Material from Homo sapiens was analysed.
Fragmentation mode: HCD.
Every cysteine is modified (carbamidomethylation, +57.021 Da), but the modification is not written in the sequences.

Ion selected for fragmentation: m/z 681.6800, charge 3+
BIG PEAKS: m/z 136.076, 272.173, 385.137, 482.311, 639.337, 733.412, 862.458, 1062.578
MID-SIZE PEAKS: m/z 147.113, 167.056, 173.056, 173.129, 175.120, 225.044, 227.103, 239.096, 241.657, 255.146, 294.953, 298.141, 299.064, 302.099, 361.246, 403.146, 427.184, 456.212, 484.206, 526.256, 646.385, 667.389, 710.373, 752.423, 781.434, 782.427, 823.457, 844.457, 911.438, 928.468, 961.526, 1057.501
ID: PEAEVLLAYEM[+15.9949]NGQPLPR - confident, 99%
PTMs: oxidation on M11
Molecular formula: C90H143N23O29S
Mass error: +1.9 ppm
Explained intensity: 56%
Bonds covered: 14 of 17
Protein match: Sulfite oxidase, mitochondrial (SUOX, P51687)
Protein's organism: Homo sapiens
Measured neutral mass: 2042.018 Da
Marked peaks: 175.120 y1 +R, 272.173 y2 +P, 482.311 y4 +PL, 241.657 y4^2, 667.389 y6 +GQ, 781.434 y7 +N, 928.468 y8 +M[+15.9949], 1057.501 y9 +E, 227.103 b2 +PE, 298.141 b3 +A, 427.184 b4 +E, 526.256 b5 +V, 639.337 b6 +L, 752.423 b7 +L, 823.457 b8 +A, 255.146 y2-NH3, 911.438 y8-NH3, 136.076 imm. Y